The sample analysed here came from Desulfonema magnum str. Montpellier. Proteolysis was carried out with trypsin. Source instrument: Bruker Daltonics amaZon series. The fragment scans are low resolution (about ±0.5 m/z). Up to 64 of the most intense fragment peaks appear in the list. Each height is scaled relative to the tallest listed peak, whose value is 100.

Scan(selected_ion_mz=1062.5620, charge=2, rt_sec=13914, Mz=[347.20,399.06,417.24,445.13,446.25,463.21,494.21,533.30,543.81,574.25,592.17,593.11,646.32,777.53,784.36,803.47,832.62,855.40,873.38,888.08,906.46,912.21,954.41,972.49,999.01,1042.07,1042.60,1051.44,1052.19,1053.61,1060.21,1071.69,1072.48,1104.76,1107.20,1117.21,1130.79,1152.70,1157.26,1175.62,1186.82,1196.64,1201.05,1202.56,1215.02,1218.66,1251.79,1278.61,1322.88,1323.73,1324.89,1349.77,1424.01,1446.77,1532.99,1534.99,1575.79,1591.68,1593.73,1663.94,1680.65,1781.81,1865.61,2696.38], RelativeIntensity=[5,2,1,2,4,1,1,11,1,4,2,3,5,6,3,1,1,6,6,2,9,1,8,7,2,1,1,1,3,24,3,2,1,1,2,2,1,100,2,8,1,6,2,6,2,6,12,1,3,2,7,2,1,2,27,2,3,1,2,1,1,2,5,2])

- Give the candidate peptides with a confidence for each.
  * EEGFEPIAVVFEMISVAEK (0.99)

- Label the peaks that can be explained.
  347.20 y3; 446.25 y4; 533.30 y5; 646.32 y6; 777.53 y7; 906.46 y8; 1152.70 y10; 1251.79 y11; 1322.88 y12; 1532.99 y14; 463.21 b4; 873.38 b8; 972.49 b9; 1218.66 b11; 574.25 b5-H2O; 784.36 b7-H2O; 855.40 b8-H2O; 954.41 b9-H2O; 1323.73 y12+i

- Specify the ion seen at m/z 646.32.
  Peak at m/z 646.32, assigned y6: the last 6 residues (ISVAEK), charge 1+.

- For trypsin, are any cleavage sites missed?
  No, none.

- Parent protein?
  Rubrerythrin (rbr2, A0A975BWH1), residues 111 to 129.